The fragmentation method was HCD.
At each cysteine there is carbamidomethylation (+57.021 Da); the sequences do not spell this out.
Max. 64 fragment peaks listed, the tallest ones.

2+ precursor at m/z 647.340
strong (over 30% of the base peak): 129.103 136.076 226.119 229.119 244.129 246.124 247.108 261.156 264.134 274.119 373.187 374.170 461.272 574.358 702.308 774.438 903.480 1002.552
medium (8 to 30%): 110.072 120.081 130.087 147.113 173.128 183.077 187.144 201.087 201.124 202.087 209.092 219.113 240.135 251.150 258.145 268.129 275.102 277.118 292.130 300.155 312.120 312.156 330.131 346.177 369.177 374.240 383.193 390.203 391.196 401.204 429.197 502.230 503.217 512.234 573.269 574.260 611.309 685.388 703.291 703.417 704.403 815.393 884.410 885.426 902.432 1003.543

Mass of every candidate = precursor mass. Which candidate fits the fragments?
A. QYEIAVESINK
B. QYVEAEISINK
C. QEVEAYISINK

B; QYVEAEISINK. Matches among the b and y ions: 6 for A, 10 for B and 5 for C.

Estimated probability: 99%
What each peak is: 129.103 -> y1-H2O; 130.087 -> y1-NH3; 136.076 -> Y immonium; 147.113 -> y1; 173.128 -> internal-IS-CO; 183.077 -> internal-EA-H2O; 201.087 -> internal-EA; 201.124 -> internal-IS; 229.119 -> internal-VE; 244.129 -> y2-NH3; 261.156 -> y2; 264.134 -> a2; 274.119 -> b2-H2O; 275.102 -> b2-NH3; 292.130 -> b2; 300.155 -> internal-VEA; 312.120 -> internal-EAE-H2O; 330.131 -> internal-EAE; 373.187 -> b3-H2O; 374.170 -> b3-NH3; 374.240 -> y3; 391.196 -> b3; 401.204 -> internal-AEIS; 429.197 -> internal-VEAE; 461.272 -> y4; 502.230 -> b4-H2O; 503.217 -> b4-NH3; 573.269 -> b5-H2O; 574.358 -> y5; 685.388 -> y6-H2O; 702.308 -> b6-H2O; 703.291 -> b6-NH3; 774.438 -> y7; 815.393 -> b7-H2O; 902.432 -> b8-H2O; 903.480 -> y8; 1002.552 -> y9